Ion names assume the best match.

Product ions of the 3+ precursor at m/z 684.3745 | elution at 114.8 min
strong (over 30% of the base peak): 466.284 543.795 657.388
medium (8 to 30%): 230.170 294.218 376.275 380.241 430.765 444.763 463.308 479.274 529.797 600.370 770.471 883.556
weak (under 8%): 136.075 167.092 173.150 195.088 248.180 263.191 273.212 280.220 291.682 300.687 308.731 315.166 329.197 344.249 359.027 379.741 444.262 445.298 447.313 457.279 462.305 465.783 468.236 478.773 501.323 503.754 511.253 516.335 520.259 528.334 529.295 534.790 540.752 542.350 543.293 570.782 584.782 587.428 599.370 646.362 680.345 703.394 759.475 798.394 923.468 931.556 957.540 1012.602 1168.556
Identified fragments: 376.275 y1+ +K(+229.16), 463.308 y2+ +S, 600.370 y3+ +H, 300.687 y3++, 657.388 y4+ +G, 329.197 y4++, 770.471 y5+ +L, 883.556 y6+ +L, 1012.602 y7+ +E, 587.428 b1+ +(+229.16)-K(+229.16), 294.218 b1++, 759.475 b3+ +GD, 380.241 b3++, 444.763 b4++ +E, 520.259 b5++ +C(+47.98), 1168.556 b6+ +E, 584.782 b6++, 445.298 y2-H2O+, 291.682 y3-H2O++, 511.253 b5-H2O++, 230.170 tag ion
Proposed peptide: (+229.16)-K(+229.16)GDEC(+47.98)ELLGHSK(+229.16)
Match probability: 90%
Modifications: a TMT 6/10/11-plex tag on the N-terminus, a TMT 6/10/11-plex tag on K1, trioxidation on C5 and a TMT 6/10/11-plex tag on K12 | Calculated mass: 2050.0973 Da | Bonds covered: 10 of 11 | From protein: Elongation factor Tu, mitochondrial (TUFM, P49411) | Residues: 289-300 | Species: Homo sapiens

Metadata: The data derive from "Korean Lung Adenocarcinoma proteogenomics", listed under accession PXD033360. Biological source: Homo sapiens. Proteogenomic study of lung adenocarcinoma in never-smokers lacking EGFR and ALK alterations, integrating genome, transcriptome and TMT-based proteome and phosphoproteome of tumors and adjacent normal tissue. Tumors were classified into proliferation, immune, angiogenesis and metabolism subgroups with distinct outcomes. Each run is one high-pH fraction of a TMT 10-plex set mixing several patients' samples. The sample: material: lung tissue; clinical group: never-smoker lung adenocarcinoma without EGFR or ALK alteration; extract: tryptic peptides, high-pH reversed-phase fraction, global proteome; fraction: 10. The proteins underwent trypsin digestion. Spectra were recorded on Q Exactive using HCD fragmentation.